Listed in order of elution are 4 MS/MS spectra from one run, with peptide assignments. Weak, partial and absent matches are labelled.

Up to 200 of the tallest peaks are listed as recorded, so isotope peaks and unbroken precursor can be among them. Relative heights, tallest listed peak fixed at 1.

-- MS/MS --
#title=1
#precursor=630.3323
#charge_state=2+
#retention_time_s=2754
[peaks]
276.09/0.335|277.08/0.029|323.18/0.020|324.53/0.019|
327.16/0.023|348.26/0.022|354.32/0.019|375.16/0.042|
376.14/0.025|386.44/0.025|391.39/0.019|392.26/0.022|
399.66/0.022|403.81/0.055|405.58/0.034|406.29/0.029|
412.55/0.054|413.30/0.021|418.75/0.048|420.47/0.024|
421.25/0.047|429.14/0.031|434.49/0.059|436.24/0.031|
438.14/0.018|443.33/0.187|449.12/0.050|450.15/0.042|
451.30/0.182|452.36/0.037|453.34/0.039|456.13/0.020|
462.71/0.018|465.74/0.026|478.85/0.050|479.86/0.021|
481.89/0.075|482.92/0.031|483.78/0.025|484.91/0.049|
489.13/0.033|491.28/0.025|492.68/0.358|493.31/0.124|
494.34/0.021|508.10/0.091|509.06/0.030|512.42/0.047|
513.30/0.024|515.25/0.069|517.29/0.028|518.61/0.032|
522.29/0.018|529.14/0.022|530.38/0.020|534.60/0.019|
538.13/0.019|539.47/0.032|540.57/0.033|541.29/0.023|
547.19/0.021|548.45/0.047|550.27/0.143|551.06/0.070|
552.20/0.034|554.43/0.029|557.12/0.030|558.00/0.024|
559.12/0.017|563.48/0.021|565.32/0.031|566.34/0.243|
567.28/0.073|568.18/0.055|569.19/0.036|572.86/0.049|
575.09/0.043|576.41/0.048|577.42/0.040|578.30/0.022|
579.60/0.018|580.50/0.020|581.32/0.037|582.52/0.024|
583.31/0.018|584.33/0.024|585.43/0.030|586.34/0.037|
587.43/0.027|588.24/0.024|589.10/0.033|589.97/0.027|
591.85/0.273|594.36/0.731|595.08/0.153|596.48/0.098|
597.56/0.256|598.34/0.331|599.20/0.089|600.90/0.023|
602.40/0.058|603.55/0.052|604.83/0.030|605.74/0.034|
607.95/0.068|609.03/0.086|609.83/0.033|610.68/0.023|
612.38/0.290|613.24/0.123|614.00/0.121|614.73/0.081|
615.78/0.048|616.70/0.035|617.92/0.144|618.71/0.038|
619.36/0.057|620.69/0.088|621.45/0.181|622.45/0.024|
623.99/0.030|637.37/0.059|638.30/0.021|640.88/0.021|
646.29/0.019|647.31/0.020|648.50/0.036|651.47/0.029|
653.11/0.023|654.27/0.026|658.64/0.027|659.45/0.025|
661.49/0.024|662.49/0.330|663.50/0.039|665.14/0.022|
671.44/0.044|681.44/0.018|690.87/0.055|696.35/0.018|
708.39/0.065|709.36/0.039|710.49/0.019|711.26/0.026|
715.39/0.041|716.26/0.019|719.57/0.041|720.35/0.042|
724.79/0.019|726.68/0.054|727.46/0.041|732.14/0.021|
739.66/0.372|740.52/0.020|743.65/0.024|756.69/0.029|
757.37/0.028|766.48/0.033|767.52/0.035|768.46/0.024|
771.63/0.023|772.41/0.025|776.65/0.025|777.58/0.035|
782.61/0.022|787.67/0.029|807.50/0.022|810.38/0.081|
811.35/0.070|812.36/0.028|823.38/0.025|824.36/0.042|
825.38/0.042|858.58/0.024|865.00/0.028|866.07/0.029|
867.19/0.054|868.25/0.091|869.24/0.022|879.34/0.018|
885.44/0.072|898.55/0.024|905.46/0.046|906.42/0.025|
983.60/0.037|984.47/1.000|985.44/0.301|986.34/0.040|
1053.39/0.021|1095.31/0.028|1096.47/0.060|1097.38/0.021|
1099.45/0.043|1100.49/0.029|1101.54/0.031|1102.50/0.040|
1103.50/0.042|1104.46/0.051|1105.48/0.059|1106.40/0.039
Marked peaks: none made
Top candidate: no reliable match

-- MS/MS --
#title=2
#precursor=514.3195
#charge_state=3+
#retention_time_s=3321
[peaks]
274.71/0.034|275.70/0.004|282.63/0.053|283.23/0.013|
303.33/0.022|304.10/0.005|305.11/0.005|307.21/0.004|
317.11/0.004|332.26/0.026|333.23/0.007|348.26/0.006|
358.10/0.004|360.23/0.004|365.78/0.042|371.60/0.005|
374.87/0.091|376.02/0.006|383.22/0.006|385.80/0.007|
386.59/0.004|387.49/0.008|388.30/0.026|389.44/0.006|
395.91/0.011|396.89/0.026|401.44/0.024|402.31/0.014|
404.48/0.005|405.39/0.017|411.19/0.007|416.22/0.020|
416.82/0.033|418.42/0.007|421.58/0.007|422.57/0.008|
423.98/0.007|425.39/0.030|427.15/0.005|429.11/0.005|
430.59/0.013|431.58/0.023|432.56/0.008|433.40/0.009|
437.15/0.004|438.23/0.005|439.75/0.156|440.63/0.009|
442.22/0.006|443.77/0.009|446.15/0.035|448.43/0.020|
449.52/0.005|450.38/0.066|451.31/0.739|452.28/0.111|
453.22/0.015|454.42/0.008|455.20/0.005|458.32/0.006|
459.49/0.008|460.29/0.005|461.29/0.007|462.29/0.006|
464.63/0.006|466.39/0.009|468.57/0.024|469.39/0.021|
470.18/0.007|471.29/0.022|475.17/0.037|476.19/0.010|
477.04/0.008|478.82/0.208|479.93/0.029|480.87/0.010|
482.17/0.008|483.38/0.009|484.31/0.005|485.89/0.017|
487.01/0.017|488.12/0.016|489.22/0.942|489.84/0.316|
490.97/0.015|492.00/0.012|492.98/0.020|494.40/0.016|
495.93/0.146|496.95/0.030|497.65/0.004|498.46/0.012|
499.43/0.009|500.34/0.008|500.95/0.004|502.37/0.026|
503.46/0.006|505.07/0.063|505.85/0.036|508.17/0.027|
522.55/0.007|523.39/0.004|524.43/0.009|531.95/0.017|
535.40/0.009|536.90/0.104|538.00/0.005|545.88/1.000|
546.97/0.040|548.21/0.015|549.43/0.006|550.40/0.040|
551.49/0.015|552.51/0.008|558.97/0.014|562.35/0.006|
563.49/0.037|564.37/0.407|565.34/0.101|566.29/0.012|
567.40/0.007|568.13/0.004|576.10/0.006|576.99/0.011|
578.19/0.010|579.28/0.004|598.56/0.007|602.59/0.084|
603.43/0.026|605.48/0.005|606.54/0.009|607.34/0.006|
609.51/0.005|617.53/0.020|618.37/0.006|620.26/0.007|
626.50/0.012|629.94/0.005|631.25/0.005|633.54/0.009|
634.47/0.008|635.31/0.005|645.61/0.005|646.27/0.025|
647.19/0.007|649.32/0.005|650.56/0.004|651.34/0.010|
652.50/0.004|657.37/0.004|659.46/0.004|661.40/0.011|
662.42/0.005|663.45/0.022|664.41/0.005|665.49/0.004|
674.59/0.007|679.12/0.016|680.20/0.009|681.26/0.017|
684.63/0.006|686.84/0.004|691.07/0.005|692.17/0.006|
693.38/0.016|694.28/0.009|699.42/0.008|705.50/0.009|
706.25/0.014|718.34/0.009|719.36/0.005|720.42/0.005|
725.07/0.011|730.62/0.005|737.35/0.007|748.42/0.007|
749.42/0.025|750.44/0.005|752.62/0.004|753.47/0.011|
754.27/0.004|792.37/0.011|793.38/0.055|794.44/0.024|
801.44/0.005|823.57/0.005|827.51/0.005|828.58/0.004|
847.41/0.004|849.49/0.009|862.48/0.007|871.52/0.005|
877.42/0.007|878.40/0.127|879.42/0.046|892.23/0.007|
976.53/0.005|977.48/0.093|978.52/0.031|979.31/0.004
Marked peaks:
y(1) +K[TMTpro]	451.31
y(2) +I	564.37
y(3) +V	663.45
y(4)(2+) +E	396.89
b(4)	749.42
b(5) +E	878.40
b(5)(2+)	439.75
b(6) +V	977.48
b(6)(2+)	489.22
b(7)(2+) +I	545.88
b(7)-H2O(2+)	536.90
y(1)+i	452.28
y(2)+i	565.34
y(3)+i	664.41
b(4)+i	750.44
b(5)+i	879.42
b(6)+i	978.52
Top candidate: [TMTpro]-LTTEEVIK[TMTpro]
Confidence: 0.65
Next best: none of these (0.35)

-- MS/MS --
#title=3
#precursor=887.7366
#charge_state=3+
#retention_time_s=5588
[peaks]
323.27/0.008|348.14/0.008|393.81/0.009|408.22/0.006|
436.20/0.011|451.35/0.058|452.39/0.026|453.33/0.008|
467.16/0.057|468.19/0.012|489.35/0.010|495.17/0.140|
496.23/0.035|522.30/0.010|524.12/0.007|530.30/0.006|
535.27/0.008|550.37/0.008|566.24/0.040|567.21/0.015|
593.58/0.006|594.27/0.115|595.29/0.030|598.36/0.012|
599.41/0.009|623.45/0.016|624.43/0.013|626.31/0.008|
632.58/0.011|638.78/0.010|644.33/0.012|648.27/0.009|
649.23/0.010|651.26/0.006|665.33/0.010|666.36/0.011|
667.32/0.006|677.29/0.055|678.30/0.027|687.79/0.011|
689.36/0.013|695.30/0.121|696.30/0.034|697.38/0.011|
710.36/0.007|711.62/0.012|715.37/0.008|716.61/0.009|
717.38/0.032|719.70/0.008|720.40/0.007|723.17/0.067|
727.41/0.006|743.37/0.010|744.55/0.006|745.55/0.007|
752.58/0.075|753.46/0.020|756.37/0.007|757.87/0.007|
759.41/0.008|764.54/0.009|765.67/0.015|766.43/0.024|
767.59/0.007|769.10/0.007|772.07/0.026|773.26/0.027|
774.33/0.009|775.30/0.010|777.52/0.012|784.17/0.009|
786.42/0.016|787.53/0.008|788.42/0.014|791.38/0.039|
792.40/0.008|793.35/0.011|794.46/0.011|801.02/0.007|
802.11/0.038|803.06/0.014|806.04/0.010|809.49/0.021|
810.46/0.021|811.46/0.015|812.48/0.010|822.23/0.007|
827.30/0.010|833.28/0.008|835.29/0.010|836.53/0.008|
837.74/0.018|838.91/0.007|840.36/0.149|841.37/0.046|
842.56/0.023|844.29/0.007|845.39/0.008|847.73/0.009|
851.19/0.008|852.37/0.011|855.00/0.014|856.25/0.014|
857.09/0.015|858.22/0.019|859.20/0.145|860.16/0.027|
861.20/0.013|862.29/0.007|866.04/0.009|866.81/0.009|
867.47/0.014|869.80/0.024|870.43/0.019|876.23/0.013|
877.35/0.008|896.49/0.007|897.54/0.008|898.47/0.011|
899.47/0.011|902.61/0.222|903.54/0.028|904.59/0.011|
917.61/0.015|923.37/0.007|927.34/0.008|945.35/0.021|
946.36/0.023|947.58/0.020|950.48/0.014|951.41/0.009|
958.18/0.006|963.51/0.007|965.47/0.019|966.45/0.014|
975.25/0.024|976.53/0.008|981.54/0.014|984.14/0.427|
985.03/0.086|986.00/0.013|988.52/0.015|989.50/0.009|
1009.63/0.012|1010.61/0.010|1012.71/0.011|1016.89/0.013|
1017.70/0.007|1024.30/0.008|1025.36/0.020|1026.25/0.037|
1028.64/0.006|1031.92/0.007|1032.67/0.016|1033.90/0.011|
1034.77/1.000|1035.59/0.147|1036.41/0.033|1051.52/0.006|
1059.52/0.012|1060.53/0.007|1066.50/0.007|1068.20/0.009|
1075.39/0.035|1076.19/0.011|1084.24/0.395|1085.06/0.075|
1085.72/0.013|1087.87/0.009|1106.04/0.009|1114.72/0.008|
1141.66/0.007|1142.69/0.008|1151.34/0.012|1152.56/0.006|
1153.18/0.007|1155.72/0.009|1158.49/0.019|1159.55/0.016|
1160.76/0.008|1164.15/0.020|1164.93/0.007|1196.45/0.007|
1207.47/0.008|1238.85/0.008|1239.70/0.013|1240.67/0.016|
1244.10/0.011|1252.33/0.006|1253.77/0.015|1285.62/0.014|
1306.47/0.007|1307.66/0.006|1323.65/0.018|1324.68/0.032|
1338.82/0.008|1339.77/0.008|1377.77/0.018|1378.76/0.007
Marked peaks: none made
Top candidate: unknown

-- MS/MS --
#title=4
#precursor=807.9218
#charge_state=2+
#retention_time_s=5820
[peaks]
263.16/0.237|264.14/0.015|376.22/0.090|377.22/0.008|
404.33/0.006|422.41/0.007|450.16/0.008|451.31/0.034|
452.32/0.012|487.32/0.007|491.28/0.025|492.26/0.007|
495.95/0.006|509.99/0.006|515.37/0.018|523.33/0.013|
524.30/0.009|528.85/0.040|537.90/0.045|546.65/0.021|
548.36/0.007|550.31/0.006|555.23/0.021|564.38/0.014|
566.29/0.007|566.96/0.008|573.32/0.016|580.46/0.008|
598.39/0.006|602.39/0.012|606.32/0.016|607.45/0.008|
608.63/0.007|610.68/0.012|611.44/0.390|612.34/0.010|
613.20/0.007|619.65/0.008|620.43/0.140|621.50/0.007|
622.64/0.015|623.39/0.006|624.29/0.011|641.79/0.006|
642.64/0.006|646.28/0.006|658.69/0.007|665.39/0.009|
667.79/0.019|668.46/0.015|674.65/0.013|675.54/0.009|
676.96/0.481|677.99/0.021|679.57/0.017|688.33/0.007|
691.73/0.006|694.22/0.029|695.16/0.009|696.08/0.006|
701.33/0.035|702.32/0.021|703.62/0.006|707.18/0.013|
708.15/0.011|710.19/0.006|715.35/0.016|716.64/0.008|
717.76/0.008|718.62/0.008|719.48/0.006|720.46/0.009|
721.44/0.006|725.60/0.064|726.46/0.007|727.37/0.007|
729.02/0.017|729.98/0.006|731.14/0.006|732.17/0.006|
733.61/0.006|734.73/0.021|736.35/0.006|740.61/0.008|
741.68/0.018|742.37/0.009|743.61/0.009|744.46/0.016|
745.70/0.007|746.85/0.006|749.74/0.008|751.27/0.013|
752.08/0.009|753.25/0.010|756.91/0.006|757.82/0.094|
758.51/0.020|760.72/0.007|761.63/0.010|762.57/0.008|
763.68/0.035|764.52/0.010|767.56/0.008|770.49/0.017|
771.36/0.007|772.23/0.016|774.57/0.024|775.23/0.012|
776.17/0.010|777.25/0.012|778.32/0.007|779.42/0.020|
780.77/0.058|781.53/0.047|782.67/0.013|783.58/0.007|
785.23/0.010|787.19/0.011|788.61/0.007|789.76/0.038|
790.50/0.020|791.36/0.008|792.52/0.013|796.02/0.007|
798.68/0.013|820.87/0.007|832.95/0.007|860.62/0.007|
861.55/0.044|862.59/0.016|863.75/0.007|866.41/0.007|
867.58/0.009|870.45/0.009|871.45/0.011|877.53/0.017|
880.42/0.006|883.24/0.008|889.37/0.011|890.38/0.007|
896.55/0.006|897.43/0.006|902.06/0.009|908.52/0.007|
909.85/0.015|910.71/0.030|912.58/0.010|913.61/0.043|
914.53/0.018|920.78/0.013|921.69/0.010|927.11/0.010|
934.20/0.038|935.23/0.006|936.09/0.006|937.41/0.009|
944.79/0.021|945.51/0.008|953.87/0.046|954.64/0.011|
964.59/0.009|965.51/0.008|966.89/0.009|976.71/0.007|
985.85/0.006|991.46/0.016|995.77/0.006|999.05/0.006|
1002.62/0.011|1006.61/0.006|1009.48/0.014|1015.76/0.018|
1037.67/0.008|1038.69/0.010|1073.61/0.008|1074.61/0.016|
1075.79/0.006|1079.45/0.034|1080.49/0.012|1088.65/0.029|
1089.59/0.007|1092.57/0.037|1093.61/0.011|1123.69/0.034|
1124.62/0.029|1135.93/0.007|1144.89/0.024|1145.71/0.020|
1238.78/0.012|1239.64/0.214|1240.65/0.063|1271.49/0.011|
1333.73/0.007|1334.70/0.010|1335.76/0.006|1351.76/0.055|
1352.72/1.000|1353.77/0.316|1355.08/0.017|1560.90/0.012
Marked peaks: none made
Top candidate: not identified

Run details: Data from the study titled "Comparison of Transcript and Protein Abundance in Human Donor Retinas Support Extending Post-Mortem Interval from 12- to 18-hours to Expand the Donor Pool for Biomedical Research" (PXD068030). The sample was sourced from Homo sapiens. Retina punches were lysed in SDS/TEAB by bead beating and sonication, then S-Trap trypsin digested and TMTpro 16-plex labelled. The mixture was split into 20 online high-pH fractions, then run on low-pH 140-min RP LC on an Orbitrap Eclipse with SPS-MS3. Sample conditions: material: retina (macular punch inferior to fovea); mixed in multiplex: post-mortem interval 12 h and 18 h, 7 donors; fraction: high pH fraction 23% acetonitrile. The digesting enzyme was trypsin. The mass spectrometer used was Orbitrap Eclipse, with CID as the fragmentation method. Fragments were measured at unit resolution, so match them within 0.5 m/z.